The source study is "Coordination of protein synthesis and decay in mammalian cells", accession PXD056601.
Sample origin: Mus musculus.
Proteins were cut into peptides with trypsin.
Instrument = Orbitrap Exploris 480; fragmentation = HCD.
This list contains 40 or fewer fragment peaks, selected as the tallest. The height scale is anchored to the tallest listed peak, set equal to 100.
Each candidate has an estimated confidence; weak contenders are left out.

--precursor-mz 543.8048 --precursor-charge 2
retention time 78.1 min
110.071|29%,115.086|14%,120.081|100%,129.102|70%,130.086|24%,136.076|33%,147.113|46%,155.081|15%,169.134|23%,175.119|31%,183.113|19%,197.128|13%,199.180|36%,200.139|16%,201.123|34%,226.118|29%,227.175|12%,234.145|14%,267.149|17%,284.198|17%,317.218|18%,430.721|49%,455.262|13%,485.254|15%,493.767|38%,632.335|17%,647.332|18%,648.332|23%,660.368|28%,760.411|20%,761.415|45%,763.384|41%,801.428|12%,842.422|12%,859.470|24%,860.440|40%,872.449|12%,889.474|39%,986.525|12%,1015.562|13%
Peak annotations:
147.11  y(1)
234.15  y(2)
763.38  y(7)
860.44  y(8)
430.72  y(8)^2+
227.18  b(2)
129.10  y(1)-H2O
130.09  y(1)-NH3
842.42  y(8)-H2O
199.18  a(2)
Proposed sequence: LLPGLETESK
Confidence: probable
Modified residues: none | Formula: C48H83N11O17 | Precursor mass error: -1.6 ppm | Explained intensity: 32% | Source protein: Dynein axonemal assembly factor 5 (Dnaaf5, B9EJR8) | Protein positions: 31-40 | Precursor neutral mass: 1085.595 Da | Order not shown by the fragments: G4-E8